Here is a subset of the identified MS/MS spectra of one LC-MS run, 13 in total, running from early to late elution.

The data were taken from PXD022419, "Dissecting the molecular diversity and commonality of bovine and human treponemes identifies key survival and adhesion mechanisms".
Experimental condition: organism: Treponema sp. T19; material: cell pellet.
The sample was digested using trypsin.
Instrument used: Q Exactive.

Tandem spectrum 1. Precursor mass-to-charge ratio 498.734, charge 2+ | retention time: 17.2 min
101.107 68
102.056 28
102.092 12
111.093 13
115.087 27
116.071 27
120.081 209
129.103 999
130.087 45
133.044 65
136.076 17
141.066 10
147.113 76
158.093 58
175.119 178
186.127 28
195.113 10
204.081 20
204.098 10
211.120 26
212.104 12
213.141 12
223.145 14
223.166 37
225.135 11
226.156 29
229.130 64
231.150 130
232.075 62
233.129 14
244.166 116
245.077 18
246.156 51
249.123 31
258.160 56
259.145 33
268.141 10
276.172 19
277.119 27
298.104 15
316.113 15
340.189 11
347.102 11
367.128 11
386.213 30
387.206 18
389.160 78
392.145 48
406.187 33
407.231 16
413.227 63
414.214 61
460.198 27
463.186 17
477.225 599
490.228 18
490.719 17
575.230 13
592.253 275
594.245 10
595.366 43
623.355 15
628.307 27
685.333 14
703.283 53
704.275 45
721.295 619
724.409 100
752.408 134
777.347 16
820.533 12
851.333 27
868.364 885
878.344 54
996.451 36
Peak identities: 868.364 -> y7, 721.295 -> y6, 477.225 -> y4, 592.253 -> y5, 120.081 -> F immonium, 175.119 -> y1, 389.160 -> y3-NH3, 101.107 -> a1, 133.044 -> C(cam) immonium, 229.130 -> y2-NH3, 232.075 -> internal AC[+57.0215], 158.093 -> y1-NH3, 258.160 -> b2-H2O, 703.283 -> y6-H2O, 246.156 -> y2, 392.145 -> internal FED, 704.275 -> y6-NH3, 259.145 -> b2-NH3, 406.187 -> y3, 249.123 -> internal FE-CO, 102.056 -> E immonium, 277.119 -> internal FE, 851.333 -> y7-NH3, 460.198 -> y4-NH3, 204.081 -> internal AC[+57.0215]-CO, 276.172 -> b2, 245.077 -> internal ED, 387.206 -> b3-H2O, 463.186 -> internal FEDA, 298.104 -> internal EDA-H2O, 316.113 -> internal EDA, 575.230 -> y5-NH3, 347.102 -> internal DAC[+57.0215]
ID: KFEDAC[+57.0215]AR [0.99]

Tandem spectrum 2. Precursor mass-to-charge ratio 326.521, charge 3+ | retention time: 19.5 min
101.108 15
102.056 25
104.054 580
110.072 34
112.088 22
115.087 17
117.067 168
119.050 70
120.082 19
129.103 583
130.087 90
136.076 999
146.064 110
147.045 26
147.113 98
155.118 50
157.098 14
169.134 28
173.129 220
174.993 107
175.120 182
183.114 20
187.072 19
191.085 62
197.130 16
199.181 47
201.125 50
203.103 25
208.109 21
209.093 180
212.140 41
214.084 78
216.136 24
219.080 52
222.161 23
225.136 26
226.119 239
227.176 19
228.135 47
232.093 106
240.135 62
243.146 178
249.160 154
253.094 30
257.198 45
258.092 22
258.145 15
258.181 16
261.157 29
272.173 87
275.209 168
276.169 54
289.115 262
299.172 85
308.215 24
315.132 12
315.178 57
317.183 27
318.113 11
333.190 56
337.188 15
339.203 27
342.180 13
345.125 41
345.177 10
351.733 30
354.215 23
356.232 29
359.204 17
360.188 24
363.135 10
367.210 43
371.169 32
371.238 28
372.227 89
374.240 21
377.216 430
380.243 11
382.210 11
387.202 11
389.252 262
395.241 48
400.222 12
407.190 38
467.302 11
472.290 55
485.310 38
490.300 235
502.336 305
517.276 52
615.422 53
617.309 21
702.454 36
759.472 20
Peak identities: 129.103 -> y1-H2O, 104.054 -> M immonium, 502.336 -> y4, 389.252 -> y3, 275.209 -> y2, 232.093 -> internal SGS, 147.113 -> y1, 130.087 -> y1-NH3, 372.227 -> y3-NH3, 214.084 -> internal SGS-H2O, 191.085 -> a2, 240.135 -> internal GSI-H2O, 615.422 -> y5, 219.080 -> b2, 257.198 -> y2-H2O, 345.125 -> b4-H2O, 485.310 -> y4-NH3, 702.454 -> y6, 351.733 -> y6^2+, 356.232 -> internal INK, 371.238 -> y7-H2O^2+, 308.215 -> y5^2+, 258.092 -> b3-H2O, 759.472 -> y7, 258.181 -> y2-NH3, 101.108 -> K immonium, 258.145 -> internal GSI, 380.243 -> y7^2+, 363.135 -> b4, 345.177 -> internal SGSI
ID: MSGSIINKK [0.99]

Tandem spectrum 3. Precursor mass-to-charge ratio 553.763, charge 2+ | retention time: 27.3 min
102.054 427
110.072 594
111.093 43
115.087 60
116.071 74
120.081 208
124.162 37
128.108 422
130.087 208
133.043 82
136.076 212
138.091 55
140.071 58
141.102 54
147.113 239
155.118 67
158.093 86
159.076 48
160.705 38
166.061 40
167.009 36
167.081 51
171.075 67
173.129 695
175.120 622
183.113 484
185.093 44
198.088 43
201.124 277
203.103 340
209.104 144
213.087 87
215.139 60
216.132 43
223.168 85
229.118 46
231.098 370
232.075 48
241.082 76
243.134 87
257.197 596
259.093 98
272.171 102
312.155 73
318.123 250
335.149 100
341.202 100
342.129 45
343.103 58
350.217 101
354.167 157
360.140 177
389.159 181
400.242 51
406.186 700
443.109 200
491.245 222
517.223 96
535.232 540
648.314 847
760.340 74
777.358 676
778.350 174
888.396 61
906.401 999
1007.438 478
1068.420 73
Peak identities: 906.401 -> y7, 648.314 -> y5, 406.186 -> y3, 173.129 -> a2, 777.358 -> y6, 175.120 -> y1, 535.232 -> y4, 183.113 -> b2-H2O, 102.054 -> E immonium, 231.098 -> internal TE, 203.103 -> internal TE-CO, 201.124 -> b2, 318.123 -> y2-NH3, 389.159 -> y3-NH3, 360.140 -> internal TEE, 335.149 -> y2, 259.093 -> internal EE, 517.223 -> y4-H2O, 243.134 -> internal EL, 213.087 -> internal TE-H2O, 158.093 -> y1-NH3, 133.043 -> C(cam) immonium, 241.082 -> internal EE-H2O, 312.155 -> b3-H2O, 888.396 -> y7-H2O, 215.139 -> internal EL-CO, 232.075 -> internal AC[+57.0215], 342.129 -> internal TEE-H2O
ID: VTEELEAC[+57.0215]R [0.99]

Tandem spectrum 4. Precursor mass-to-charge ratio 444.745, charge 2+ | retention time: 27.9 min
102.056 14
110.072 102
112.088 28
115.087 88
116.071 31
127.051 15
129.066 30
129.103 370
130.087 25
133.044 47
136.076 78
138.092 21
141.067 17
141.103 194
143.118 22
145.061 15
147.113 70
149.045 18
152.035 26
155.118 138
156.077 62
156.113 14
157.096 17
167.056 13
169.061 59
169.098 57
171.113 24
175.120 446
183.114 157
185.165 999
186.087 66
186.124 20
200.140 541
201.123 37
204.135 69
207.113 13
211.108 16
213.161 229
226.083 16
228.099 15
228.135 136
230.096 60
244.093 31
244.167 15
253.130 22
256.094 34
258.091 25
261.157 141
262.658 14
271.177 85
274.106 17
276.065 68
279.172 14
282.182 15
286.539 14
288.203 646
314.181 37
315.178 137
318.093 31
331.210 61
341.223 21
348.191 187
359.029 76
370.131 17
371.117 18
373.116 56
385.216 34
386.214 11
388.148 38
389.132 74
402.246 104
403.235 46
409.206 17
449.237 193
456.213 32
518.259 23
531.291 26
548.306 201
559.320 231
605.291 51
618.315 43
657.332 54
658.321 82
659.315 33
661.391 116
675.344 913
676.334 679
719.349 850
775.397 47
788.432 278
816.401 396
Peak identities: 185.165 -> a2, 676.334 -> y6, 288.203 -> y2, 175.120 -> y1, 213.161 -> b2, 271.177 -> y2-NH3, 658.321 -> y6-H2O, 389.132 -> internal ASDD, 605.291 -> y5, 775.397 -> y7, 403.235 -> y3, 256.094 -> internal ASD-H2O, 318.093 -> internal SDD, 112.088 -> R-NH3 immonium, 518.259 -> y4, 274.106 -> internal ASD
ID: LVASDDIR [0.99]
Further peaks fit a co-eluting peptide: NLIVTSGGK/2 at m/z 444.76, with 147.113 -> y1, 204.135 -> y2, 228.135 -> b2, 261.157 -> y3, 348.191 -> y4, 449.237 -> y5, 548.306 -> y6, 661.391 -> y7

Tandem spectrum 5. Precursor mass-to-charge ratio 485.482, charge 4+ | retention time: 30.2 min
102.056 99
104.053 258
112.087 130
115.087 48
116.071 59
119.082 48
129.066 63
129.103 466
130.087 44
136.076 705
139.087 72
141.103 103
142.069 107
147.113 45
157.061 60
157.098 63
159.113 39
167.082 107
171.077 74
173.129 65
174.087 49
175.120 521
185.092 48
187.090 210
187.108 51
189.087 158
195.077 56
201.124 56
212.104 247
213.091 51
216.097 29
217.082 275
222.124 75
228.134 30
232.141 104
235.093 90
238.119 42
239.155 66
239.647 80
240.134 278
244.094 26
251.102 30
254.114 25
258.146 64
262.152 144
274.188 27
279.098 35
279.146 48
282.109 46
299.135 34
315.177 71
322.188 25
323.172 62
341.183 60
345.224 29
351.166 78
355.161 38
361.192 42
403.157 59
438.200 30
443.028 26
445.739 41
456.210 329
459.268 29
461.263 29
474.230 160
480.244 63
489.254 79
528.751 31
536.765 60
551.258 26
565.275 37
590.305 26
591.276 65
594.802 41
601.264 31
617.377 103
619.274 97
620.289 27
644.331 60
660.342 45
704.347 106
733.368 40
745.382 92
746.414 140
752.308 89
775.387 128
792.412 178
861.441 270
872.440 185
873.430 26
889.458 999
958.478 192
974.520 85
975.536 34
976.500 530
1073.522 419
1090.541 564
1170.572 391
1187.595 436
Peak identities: 889.458 -> y7, 136.076 -> Y immonium, 1090.541 -> y9, 976.500 -> y8, 175.120 -> y1, 1187.595 -> y10, 1073.522 -> y9-NH3, 1170.572 -> y10-NH3, 456.210 -> b4-H2O, 240.134 -> b2-H2O, 217.082 -> internal TD, 212.104 -> internal PN, 872.440 -> y7-NH3, 792.412 -> y6, 189.087 -> internal TD-CO, 112.087 -> R-NH3 immonium, 775.387 -> y6-NH3, 167.082 -> internal SP-H2O, 704.347 -> y5-NH3, 102.056 -> a1, 619.274 -> b5-H2O, 752.308 -> b6, 239.647 -> y3^2+, 258.146 -> b2, 157.098 -> internal SP-CO, 480.244 -> y8-NH3^2+, 341.183 -> b3-H2O, 536.765 -> y9-H2O^2+, 185.092 -> internal SP, 361.192 -> y5^2+, 279.098 -> internal DY, 299.135 -> internal PNS, 251.102 -> internal DY-CO, 461.263 -> y3-NH3, 216.097 -> internal NE-CO, 244.094 -> internal NE, 590.305 -> y4-NH3
ID: EKTDYDPNSPANEFRR [0.99]

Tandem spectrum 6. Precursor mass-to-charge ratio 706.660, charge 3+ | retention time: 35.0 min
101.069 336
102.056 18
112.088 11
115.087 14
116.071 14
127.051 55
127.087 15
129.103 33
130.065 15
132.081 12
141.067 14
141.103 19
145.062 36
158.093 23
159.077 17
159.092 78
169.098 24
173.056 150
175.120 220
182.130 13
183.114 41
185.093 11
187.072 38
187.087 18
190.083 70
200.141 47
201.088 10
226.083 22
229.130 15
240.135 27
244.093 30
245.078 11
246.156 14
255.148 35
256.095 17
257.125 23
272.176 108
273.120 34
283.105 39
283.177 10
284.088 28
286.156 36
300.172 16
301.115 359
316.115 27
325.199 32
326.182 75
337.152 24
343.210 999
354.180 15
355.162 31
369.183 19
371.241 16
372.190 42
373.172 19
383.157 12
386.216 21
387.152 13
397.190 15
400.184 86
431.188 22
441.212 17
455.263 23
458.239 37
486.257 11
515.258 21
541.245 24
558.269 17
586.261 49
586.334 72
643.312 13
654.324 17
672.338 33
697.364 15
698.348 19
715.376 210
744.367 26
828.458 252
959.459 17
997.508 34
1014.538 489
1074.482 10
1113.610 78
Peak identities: 175.120 -> y1, 272.176 -> y2, 187.072 -> b2, 255.148 -> y2-NH3, 316.115 -> b3, 744.367 -> y6, 158.093 -> y1-NH3, 386.216 -> y3, 515.258 -> y4, 102.056 -> E immonium, 959.459 -> y8, 159.077 -> a2, 643.312 -> y5, 387.152 -> b4, 112.088 -> R-NH3 immonium, 1074.482 -> y9
ID: ADEALNTTEVDTNTQENPR [0.90]

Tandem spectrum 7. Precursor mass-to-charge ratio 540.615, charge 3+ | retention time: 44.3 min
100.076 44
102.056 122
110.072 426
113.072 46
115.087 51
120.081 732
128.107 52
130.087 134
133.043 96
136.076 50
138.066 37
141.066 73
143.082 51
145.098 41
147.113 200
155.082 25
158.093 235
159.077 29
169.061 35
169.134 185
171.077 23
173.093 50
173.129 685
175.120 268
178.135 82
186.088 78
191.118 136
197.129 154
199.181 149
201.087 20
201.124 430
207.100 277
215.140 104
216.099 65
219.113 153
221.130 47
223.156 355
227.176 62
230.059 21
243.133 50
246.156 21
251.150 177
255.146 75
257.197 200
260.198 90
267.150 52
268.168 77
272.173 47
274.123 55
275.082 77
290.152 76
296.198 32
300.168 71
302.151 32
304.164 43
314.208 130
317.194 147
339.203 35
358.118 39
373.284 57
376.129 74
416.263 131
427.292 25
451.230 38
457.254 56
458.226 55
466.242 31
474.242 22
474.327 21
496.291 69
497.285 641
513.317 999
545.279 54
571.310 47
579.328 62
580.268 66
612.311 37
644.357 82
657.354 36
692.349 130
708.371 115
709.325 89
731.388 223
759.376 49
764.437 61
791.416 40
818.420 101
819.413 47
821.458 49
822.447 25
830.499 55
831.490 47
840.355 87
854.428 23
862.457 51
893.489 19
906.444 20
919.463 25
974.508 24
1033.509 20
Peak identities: 513.317 -> y5, 173.129 -> a2, 201.124 -> b2, 175.120 -> y1, 158.093 -> y1-NH3, 731.388 -> y7, 317.194 -> y3, 416.263 -> y4, 314.208 -> b3, 818.420 -> y8, 133.043 -> C(cam) immonium, 644.357 -> y6, 268.168 -> internal PVA, 376.129 -> internal C[+57.0215]NT, 300.168 -> y3-NH3, 496.291 -> y5-NH3, 358.118 -> internal C[+57.0215]NT-H2O, 451.230 -> y9-H2O^2+, 339.203 -> internal PVAA, 296.198 -> b3-H2O, 919.463 -> y9, 427.292 -> b4, 246.156 -> y2, 1033.509 -> y10
ID: TVIIC[+57.0215]NTSSMPVAAR [0.99]

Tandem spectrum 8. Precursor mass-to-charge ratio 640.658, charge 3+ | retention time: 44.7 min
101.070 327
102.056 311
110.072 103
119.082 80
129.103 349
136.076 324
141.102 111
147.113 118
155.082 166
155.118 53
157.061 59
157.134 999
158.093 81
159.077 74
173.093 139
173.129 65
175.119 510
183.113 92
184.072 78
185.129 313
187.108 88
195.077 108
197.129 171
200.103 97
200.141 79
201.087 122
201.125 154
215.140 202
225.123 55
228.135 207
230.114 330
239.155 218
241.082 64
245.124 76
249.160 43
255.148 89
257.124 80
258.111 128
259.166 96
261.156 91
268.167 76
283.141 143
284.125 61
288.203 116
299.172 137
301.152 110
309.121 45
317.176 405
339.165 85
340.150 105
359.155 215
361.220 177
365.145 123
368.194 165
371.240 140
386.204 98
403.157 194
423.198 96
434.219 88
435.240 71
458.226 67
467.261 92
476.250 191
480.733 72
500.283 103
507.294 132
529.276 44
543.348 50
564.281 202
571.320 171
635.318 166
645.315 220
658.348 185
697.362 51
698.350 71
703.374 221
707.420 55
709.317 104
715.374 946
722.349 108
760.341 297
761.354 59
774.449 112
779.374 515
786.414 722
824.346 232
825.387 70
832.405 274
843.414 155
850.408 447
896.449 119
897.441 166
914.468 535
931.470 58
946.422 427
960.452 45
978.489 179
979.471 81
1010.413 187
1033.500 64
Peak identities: 157.134 -> a2, 715.374 -> y7-CH4SO, 786.414 -> y8-CH4SO, 914.468 -> y9-CH4SO, 779.374 -> y7, 175.119 -> y1, 850.408 -> y8, 101.070 -> Q immonium, 185.129 -> b2, 102.056 -> E immonium, 832.405 -> y8-H2O, 359.155 -> internal TQE, 564.281 -> y4, 658.348 -> y6-CH4SO, 571.320 -> y5-CH4SO, 635.318 -> y5, 368.194 -> b4-H2O, 843.414 -> b8, 283.141 -> internal NSV-H2O, 371.240 -> y3-CH4SO, 299.172 -> b3, 288.203 -> y2, 301.152 -> internal NSV, 722.349 -> y6, 500.283 -> y4-CH4SO, 386.204 -> b4, 467.261 -> b5-H2O, 158.093 -> y1-NH3, 257.124 -> internal QAG, 480.733 -> y9-H2O^2+, 435.240 -> y3, 458.226 -> internal VTQE, 761.354 -> y7-H2O, 960.452 -> y9-H2O
ID: AINSVTQEVQAGSAEM[+15.9949]LR [0.99]

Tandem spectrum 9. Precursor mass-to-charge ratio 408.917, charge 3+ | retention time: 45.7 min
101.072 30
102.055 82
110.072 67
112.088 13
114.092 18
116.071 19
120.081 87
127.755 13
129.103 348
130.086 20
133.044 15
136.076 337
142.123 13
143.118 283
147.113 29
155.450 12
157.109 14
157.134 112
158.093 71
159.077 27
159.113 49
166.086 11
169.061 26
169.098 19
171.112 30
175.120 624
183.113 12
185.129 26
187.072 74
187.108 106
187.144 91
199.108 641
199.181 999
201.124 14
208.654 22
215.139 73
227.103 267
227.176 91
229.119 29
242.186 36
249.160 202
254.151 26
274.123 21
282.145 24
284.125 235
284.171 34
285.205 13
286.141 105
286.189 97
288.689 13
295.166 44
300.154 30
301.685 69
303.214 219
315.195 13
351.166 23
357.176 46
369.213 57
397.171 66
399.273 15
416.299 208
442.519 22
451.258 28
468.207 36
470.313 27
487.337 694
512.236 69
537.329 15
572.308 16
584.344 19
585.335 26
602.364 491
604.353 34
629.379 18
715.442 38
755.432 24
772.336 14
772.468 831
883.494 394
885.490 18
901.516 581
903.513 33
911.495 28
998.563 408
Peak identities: 199.181 -> a2, 772.468 -> y7, 487.337 -> y4, 199.108 -> internal PE-CO, 175.120 -> y1, 901.516 -> y8, 602.364 -> y5, 998.563 -> y9, 883.494 -> y8-H2O, 143.118 -> internal GL-CO, 227.103 -> internal PE, 284.125 -> internal PEG, 303.214 -> y2, 416.299 -> y3, 157.134 -> internal AL-CO, 286.141 -> internal GLD, 286.189 -> y2-NH3, 227.176 -> b2, 102.055 -> E immonium, 187.072 -> internal EG, 158.093 -> y1-NH3, 301.685 -> y5^2+, 512.236 -> internal PEGLD, 357.176 -> internal GLDA, 715.442 -> y6, 242.186 -> internal LK, 171.112 -> internal GL, 300.154 -> internal EGL, 229.119 -> internal LD, 451.258 -> y8^2+, 159.077 -> internal EG-CO, 470.313 -> y4-NH3, 169.061 -> internal EG-H2O, 585.335 -> y5-NH3, 185.129 -> internal AL, 282.145 -> internal EGL-H2O, 208.654 -> y3^2+, 399.273 -> y3-NH3, 157.109 -> y1-H2O, 201.124 -> internal LD-CO, 285.205 -> y2-H2O, 112.088 -> R-NH3 immonium
ID: LIPEGLDALKR [0.99]

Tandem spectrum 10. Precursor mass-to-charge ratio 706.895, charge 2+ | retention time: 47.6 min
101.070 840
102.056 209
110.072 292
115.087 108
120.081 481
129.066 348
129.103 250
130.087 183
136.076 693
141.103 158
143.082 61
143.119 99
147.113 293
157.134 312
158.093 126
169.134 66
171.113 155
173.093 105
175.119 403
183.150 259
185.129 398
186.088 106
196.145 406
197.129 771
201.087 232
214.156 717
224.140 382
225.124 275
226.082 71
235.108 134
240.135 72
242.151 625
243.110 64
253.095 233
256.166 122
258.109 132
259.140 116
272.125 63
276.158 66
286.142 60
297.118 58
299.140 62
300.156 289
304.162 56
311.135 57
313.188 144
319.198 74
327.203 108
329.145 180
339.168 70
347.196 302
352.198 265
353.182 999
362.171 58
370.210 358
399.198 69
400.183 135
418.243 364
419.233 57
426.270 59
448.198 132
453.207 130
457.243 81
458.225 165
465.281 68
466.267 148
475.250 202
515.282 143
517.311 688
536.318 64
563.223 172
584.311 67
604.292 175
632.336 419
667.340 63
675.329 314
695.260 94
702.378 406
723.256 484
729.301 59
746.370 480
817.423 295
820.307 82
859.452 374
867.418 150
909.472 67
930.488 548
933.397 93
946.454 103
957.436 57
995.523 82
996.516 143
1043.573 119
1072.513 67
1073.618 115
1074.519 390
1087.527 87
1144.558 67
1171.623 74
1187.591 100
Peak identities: 353.182 -> b3-NH3, 101.070 -> a1, 214.156 -> a2, 242.151 -> b2, 930.488 -> y9, 746.370 -> y7, 224.140 -> b2-H2O, 859.452 -> y8, 370.210 -> b3, 675.329 -> y6, 347.196 -> y3, 147.113 -> y1, 225.124 -> b2-NH3, 352.198 -> b3-H2O, 129.103 -> y1-H2O, 102.056 -> E immonium, 475.250 -> y4, 130.087 -> y1-NH3, 329.145 -> internal AEQ, 604.292 -> y5, 458.225 -> y4-NH3, 466.267 -> b4-NH3, 313.188 -> internal QIA, 400.183 -> internal AAEQ, 256.166 -> internal ALA, 1043.573 -> y10, 327.203 -> internal ALAA, 457.243 -> y4-H2O, 1171.623 -> y11, 465.281 -> b4-H2O, 276.158 -> y2, 536.318 -> b5-H2O, 272.125 -> internal AAE, 426.270 -> internal LQIA, 311.135 -> internal AEQ-H2O
ID: QLQIALAAEQAEK [0.99]
Further peaks fit a co-eluting peptide: FYHDC[+57.0215]PILGAENADVAATR/3 at m/z 707.34, with 175.119 -> y1, 418.243 -> y4, 448.198 -> b3, 517.311 -> y5, 563.223 -> b4, 632.336 -> y6, 723.256 -> b5, 820.307 -> b6, 933.397 -> b7, 946.454 -> y9, 1074.519 -> y11

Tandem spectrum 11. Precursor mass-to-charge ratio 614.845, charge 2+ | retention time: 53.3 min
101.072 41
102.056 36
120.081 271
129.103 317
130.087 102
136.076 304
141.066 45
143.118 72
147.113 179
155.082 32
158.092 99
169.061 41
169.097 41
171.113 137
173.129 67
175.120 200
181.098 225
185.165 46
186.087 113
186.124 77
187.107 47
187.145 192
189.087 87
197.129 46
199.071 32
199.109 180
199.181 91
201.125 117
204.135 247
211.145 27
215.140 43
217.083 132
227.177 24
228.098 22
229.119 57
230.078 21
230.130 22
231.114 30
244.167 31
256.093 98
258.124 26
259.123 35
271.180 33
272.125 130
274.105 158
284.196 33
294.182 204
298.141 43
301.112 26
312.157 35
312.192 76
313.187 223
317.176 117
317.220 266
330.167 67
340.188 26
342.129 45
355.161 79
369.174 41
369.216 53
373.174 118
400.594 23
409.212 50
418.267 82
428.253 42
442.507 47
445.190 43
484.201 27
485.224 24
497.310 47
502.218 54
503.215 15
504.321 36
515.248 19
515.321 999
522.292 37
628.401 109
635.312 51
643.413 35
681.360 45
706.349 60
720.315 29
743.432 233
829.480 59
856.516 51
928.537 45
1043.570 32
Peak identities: 515.321 -> y5, 129.103 -> a2, 317.220 -> y3, 204.135 -> y2, 743.432 -> y7, 294.182 -> internal IPT-H2O, 147.113 -> y1, 274.105 -> internal GDT, 272.125 -> b3, 373.174 -> b4, 628.401 -> y6, 130.087 -> y1-NH3, 256.093 -> internal GDT-H2O, 418.267 -> y4, 355.161 -> b4-H2O, 186.124 -> y2-H2O, 312.192 -> internal IPT, 330.167 -> internal DTI, 369.216 -> internal PTIG, 856.516 -> y8, 187.107 -> y2-NH3, 497.310 -> y5-H2O, 312.157 -> internal DTI-H2O
ID: VGDTIDIPTIGK [0.99]

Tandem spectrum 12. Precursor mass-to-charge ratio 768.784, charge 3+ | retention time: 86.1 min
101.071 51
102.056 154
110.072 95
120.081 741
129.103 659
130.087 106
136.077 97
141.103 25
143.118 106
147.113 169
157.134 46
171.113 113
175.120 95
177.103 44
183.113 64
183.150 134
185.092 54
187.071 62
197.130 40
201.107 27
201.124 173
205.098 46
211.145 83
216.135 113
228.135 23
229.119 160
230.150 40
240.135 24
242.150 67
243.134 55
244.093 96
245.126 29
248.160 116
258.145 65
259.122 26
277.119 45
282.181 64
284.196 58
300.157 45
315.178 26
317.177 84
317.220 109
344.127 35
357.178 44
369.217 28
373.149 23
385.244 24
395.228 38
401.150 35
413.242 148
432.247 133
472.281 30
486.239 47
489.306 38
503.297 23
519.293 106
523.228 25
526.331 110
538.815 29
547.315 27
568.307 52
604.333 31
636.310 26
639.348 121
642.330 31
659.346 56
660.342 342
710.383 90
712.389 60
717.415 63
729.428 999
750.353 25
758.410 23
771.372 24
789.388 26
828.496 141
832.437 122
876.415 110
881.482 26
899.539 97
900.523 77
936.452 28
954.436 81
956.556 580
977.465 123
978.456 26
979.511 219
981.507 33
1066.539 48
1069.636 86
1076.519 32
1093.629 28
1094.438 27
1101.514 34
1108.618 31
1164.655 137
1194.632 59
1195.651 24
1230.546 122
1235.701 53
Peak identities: 729.428 -> y7, 956.556 -> y10, 102.056 -> E immonium, 413.242 -> b4, 828.496 -> y8, 1164.655 -> b12, 171.113 -> b2, 526.331 -> b5, 143.118 -> a2, 519.293 -> y5, 899.539 -> y9, 175.120 -> y1, 1069.636 -> y11, 242.150 -> internal ALG, 258.145 -> internal ASV, 282.181 -> internal PIA, 712.389 -> y7-NH3, 284.196 -> b3, 1235.701 -> b13, 300.157 -> internal GLE, 395.228 -> b4-H2O, 245.126 -> y2-NH3, 1093.629 -> b11, 369.217 -> internal PIAS, 547.315 -> b11^2+, 385.244 -> a4, 240.135 -> internal ASV-H2O, 228.135 -> internal GAV
ID: LGLEIKPSPSAAALGAVPIASVSR [0.99]
Further peaks fit a co-eluting peptide: LDLSKFDIDQLTK/2 at m/z 768.42, with 147.113 -> y1, 229.119 -> b2, 248.160 -> y2, 489.306 -> y4, 604.333 -> y5, 717.415 -> y6, 979.511 -> y8

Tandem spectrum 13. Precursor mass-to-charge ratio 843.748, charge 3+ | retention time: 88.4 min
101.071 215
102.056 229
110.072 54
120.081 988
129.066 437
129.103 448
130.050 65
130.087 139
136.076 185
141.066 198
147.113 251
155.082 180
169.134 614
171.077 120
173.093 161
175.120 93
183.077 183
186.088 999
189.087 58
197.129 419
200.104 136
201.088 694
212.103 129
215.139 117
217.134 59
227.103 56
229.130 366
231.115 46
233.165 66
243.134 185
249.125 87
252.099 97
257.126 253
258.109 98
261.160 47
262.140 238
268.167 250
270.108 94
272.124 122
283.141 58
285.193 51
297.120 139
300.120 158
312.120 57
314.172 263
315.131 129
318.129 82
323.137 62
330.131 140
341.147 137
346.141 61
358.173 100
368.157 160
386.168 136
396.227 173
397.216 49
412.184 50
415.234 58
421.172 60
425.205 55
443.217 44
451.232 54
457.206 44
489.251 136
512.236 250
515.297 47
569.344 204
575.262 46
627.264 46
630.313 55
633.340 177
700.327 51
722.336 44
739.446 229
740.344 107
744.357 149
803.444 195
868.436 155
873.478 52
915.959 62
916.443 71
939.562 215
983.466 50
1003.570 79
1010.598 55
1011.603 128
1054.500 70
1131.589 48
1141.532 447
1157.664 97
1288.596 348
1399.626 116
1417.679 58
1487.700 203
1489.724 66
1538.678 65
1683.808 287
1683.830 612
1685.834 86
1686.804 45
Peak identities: 186.088 -> b3, 120.081 -> F immonium, 201.088 -> internal AE, 169.134 -> internal PV-CO, 1683.830 -> y15, 129.103 -> y1-H2O, 1141.532 -> y10, 129.066 -> b2, 197.129 -> internal PV, 229.130 -> a4, 1288.596 -> y11, 314.172 -> internal AEL, 257.126 -> b4, 147.113 -> y1, 268.167 -> internal PVA, 512.236 -> y4, 262.140 -> y2, 102.056 -> E immonium, 101.071 -> a2, 1487.700 -> y13, 243.134 -> internal EL, 136.076 -> Y immonium, 183.077 -> internal AE-H2O, 396.227 -> internal PVAQ, 173.093 -> internal AE-CO, 368.157 -> b5-H2O, 868.436 -> y7, 744.357 -> y13^2+, 330.131 -> internal EAE, 130.087 -> y1-NH3, 200.104 -> internal AQ, 386.168 -> b5, 315.131 -> internal GGAE, 272.124 -> internal AEA, 215.139 -> internal EL-CO, 1399.626 -> y12-NH3, 740.344 -> y6, 358.173 -> a5, 258.109 -> internal GAE, 1054.500 -> y9, 233.165 -> internal LF-CO, 915.959 -> y16^2+, 421.172 -> internal FSAD, 415.234 -> internal FPVA, 312.120 -> internal EAE-H2O, 425.205 -> y3, 700.327 -> y12-NH3^2+, 983.466 -> y8, 261.160 -> internal LF, 627.264 -> y5, 722.336 -> y6-H2O, 457.206 -> b6, 443.217 -> internal EAEL
ID: AGGAEAELFPVAQFSADKLDSYDK [0.99]